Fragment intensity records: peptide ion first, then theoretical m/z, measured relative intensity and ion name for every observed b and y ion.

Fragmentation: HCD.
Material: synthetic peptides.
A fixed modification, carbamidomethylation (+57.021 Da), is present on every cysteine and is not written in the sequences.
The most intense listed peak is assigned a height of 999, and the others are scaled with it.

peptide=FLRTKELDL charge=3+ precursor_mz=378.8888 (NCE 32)
132.1019 = 999 y1+ | 247.1288 = 187 y2+ | 261.1598 = 77 b2+ | 323.7054 = 118 b5++ |
388.2267 = 430 b6++ | 417.2609 = 263 b3+ | 437.7533 = 147 y7++ | 444.7687 = 167 b7++ |
494.2953 = 156 y8++ | 502.2822 = 157 b8++ | 518.3085 = 158 b4+ | 646.4035 = 487 b5+ |
775.4461 = 488 b6+ | 874.4993 = 50 y7+

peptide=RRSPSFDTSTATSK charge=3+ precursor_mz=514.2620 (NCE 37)
147.1128 = 315 y1+ | 157.1084 = 24 b2++ | 200.6244 = 29 b3++ | 234.1448 = 384 y2+ |
292.6668 = 20 b5++ | 313.2095 = 15 b2+ | 335.1925 = 124 y3+ | 366.2010 = 23 b6++ |
400.2415 = 6 b3+ | 406.2296 = 34 y4+ | 423.7145 = 999 b7++ | 474.2383 = 81 b8++ |
507.2773 = 45 y5+ | 517.7543 = 205 b9++ | 568.2782 = 491 b10++ | 571.2722 = 5 y11++ |
594.3093 = 42 y6+ | 603.7968 = 405 b11++ | 654.3206 = 165 b12++ | 695.3570 = 72 y7+ |
697.8366 = 70 b13++ | 810.3840 = 36 y8+ | 846.4217 = 14 b7+ | 957.4524 = 13 y9+ |
1034.5013 = 5 b9+ | 1206.5862 = 7 b11+

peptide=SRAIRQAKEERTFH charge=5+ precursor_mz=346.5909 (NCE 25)
156.0768 = 866 y1+ | 244.1404 = 120 b2+ | 280.6506 = 110 y4++ | 292.6850 = 342 b5++ |
303.1452 = 100 y2+ | 304.5226 = 40 b8+++ | 315.1775 = 135 b3+ | 339.8419 = 71 y8+++ |
345.1719 = 648 y5++ | 347.5368 = 274 b9+++ | 356.7143 = 733 b6++ | 392.2328 = 729 b7++ |
404.1928 = 40 y3+ | 409.6932 = 999 y6++ | 428.2616 = 61 b4+ | 434.5618 = 105 y10+++ |
456.2803 = 245 b8++ | 472.2565 = 66 y11+++ | 473.7407 = 140 y7++ | 476.2673 = 33 b12+++ |
495.9355 = 112 y12+++ | 509.2592 = 34 y8++ | 584.3627 = 53 b5+ | 689.3365 = 32 y5+

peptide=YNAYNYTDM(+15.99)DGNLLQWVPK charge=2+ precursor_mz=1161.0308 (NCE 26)
147.1128 = 79 y1+ | 244.1656 = 999 y2+ | 278.1135 = 268 b2+ | 343.2340 = 298 y3+ |
349.1506 = 422 b3+ | 512.2140 = 87 b4+ | 529.3133 = 148 y4+ | 626.2569 = 86 b5+ |
657.3719 = 183 y5+ | 770.4559 = 125 y6+ | 789.3203 = 80 b6+ | 1054.6044 = 108 y9+ |
1169.6313 = 73 y10+ | 1431.6937 = 143 y12+ | 1532.7413 = 375 y13+ | 1695.8047 = 151 y14+ |
1809.8477 = 100 y15+

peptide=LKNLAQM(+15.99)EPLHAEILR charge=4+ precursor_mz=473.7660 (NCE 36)
175.1190 = 357 y1+ | 242.1863 = 127 b2+ | 288.2030 = 110 y2+ | 316.8590 = 26 y8+++ |
356.2292 = 189 b3+ | 369.7165 = 901 y6++ | 401.2871 = 214 y3+ | 426.2585 = 123 y7++ |
469.3133 = 110 b4+ | 474.7849 = 421 y8++ | 540.3504 = 41 b5+ | 601.3668 = 999 y5+ |
612.8239 = 70 y10++ | 738.4257 = 763 y6+ | 851.5098 = 213 y7+ | 948.5625 = 599 y8+ |
1077.6051 = 71 y9+

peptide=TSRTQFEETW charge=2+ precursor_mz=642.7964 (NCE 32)
205.0972 = 771 y1+ | 306.1448 = 539 y2+ | 345.1881 = 71 b3+ | 425.7063 = 83 b7++ |
446.2358 = 41 b4+ | 490.2276 = 35 b8++ | 540.7515 = 32 b9++ | 574.2944 = 249 b5+ |
721.3628 = 323 b6+ | 850.4053 = 622 b7+ | 979.4479 = 999 b8+ | 1080.4956 = 460 b9+

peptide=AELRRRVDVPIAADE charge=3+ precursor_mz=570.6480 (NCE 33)
148.0604 = 884 y1+ | 201.0870 = 7 b2+ | 263.0874 = 999 y2+ | 313.6903 = 4 b5++ |
334.1245 = 93 y3+ | 391.7408 = 37 b6++ | 405.1616 = 46 y4+ | 441.2750 = 25 b7++ |
470.2722 = 17 b4+ | 498.7885 = 764 b8++ | 518.2457 = 3 y5+ | 548.3227 = 262 b9++ |
596.8491 = 63 b10++ | 615.2985 = 29 y6+ | 626.3733 = 9 b5+ | 653.3911 = 481 b11++ |
688.9097 = 774 b12++ | 714.3668 = 25 y7+ | 724.4282 = 483 b13++ | 781.9417 = 324 b14++ |
996.5698 = 7 b8+